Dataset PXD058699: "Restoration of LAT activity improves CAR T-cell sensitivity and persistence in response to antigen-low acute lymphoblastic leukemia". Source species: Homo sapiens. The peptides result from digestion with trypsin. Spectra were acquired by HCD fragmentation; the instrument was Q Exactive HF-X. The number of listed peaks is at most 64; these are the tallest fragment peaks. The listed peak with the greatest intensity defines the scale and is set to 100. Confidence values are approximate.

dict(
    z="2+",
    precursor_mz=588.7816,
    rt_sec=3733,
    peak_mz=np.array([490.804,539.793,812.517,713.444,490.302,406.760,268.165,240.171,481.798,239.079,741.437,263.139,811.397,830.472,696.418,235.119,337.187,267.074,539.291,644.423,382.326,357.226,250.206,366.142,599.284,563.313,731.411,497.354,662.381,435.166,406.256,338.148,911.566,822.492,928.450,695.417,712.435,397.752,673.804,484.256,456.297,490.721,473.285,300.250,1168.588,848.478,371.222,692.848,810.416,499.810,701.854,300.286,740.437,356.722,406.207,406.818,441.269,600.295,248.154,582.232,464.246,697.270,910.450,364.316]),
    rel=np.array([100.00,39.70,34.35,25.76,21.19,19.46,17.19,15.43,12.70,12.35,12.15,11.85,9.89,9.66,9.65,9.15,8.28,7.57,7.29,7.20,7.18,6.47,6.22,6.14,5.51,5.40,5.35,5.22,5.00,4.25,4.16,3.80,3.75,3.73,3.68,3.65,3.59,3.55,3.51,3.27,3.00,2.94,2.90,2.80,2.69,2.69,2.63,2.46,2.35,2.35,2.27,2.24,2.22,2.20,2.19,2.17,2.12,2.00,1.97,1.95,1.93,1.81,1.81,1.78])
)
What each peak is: 239.079 [a2] | 240.171 [y4-H2O²⁺] | 248.154 [internal DK[+4.0251]] | 250.206 [y2] | 267.074 [b2] | 268.165 [b3-H3PO4] | 338.148 [a3] | 357.226 [y6-H3PO4²⁺] | 364.316 [y3-H2O] | 366.142 [b3] | 382.326 [y3] | 406.760 [y7-H3PO4²⁺] | 435.166 [b4-H3PO4] | 456.297 [y8-H3PO4²⁺] | 497.354 [y4] | 539.793 [parent-H3PO4²⁺] | 582.232 [b5-H3PO4] | 644.423 [y5] | 713.444 [y6-H3PO4] | 812.517 [y7-H3PO4] | 911.566 [y8-H3PO4] | 928.450 [b8-H3PO4]
Assignment: S[+79.9663]VVS[+79.9663]FDK[+4.0251]VK[+4.0251]
How sure: very strong
Mods: phosphorylation on S1, phosphorylation on S4, a SILAC label on K7 and a SILAC label on K9; Chemical formula: C46H71[2H]8N11O20P2; Monoisotopic mass: 1175.5480 Da; Precursor error: +0.5 ppm; Intensity explained: 43%; Bonds covered: 6 of 8; Source protein: Scaffold attachment factor B1 (SAFB, Q15424); Protein positions: 601-609; Precursor neutral mass: 1175.549 Da; Residues the ladder does not order: S1-V2, V8-K9